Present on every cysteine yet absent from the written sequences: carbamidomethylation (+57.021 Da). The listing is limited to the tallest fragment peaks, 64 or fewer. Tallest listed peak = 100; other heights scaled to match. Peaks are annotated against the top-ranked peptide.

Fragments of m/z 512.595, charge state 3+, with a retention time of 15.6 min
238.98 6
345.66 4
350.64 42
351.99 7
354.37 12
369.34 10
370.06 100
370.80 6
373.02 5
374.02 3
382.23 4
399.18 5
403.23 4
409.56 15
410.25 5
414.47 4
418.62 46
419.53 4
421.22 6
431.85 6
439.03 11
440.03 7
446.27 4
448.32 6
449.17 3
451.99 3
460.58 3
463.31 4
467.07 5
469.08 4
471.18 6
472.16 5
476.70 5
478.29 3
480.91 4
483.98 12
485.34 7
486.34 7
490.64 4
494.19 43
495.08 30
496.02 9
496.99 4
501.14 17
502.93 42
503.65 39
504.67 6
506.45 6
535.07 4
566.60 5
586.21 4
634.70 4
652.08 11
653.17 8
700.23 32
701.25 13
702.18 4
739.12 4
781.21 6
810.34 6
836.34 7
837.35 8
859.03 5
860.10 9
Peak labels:
| m/z | ion |
|---|---|
| 700.23 | y7 |
| 350.64 | y7²⁺ |
| 494.19 | y10²⁺ |
| 836.34 | b8 |
| 418.62 | b8²⁺ |
| 502.93 | b10²⁺ |
| 701.25 | y7 M+1 |
Match: QRAPPASQPAQDGGR
Estimated probability: 0.90
Also possible: -
Chemical formula: C62H102N24O22 | Intensity explained: 31% | Backbone bonds with an ion: 3 of 14 | Precursor neutral mass: 1534.763 Da | Stretches of unproven order: Q1-P5, A6-Q8, P9-A10, Q11-R15

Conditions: Proteins were digested with trypsin. Fragmentation was done with CID. Fragment masses are of low resolution, good to about 0.5 m/z.